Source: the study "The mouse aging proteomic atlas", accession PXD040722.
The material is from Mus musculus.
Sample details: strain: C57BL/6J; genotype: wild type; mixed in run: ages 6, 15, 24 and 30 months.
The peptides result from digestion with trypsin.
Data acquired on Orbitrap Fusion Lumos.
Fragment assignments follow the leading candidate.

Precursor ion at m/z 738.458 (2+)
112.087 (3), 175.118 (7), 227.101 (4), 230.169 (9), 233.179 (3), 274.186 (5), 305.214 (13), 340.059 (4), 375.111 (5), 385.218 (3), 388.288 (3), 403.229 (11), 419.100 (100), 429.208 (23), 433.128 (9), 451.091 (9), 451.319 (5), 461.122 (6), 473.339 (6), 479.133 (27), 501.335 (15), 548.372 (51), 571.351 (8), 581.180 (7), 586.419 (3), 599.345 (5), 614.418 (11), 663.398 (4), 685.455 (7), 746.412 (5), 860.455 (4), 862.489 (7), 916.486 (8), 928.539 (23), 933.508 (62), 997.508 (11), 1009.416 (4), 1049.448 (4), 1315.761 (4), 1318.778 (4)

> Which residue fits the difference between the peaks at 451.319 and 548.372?
A residue mass of 97.053, that of proline (P), matches the observed gap of 97.053.

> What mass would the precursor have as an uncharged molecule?
A neutral mass of 1474.901 Da follows from (m/z − 1.00728) × 2.

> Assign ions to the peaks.
451.319 is y1+, 548.372 is y2+, 862.489 is y5+, 501.335 is b2+, 614.418 is b3+, 928.539 is b6+, 473.339 is a2+, 586.419 is a3+, 305.214 is tag ion

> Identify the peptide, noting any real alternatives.
(tmtpro)-VPLQEGPK(tmtpro) (90%)

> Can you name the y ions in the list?
y1, y2 and y5.

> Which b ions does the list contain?
b2, b3 and b6.